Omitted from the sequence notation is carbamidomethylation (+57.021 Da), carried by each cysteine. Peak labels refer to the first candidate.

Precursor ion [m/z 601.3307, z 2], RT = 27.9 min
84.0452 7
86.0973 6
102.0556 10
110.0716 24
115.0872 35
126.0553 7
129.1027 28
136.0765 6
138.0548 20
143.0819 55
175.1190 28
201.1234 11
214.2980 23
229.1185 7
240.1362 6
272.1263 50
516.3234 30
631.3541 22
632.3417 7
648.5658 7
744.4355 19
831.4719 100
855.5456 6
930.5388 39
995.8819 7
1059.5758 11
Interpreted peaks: 175.12 [y1+] | 516.32 [y4+] | 631.35 [y5+] | 744.44 [y6+] | 831.47 [y7+] | 930.54 [y8+] | 1059.58 [y9+] | 143.08 [b2+] | 272.13 [b3+] | 115.09 [a2+] | 201.12 [internal SL] | 229.12 [internal EV] | 84.05 [imm. E-H2O] | 86.10 [imm. L/I] | 102.06 [imm. E]
Suggested sequence: AAEVSLDNKVR - 99%
Calculated monoisotopic mass: 1200.6463 Da
Precursor error: +0.5 ppm
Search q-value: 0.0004
Protein match: Uncharacterized protein (DPMN_083226, A0A9D4BI20)
Residues: 630-640
Protein's organism: Dreissena polymorpha
Measured neutral mass: 1200.647 Da
Residues the ladder does not order: N8-V10

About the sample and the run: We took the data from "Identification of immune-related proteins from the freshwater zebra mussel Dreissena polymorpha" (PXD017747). Sample species: Dreissena polymorpha. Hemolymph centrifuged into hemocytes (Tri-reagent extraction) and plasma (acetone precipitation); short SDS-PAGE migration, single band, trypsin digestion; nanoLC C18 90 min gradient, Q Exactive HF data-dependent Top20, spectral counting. Proteolysis: trypsin. Instrument: Q Exactive HF.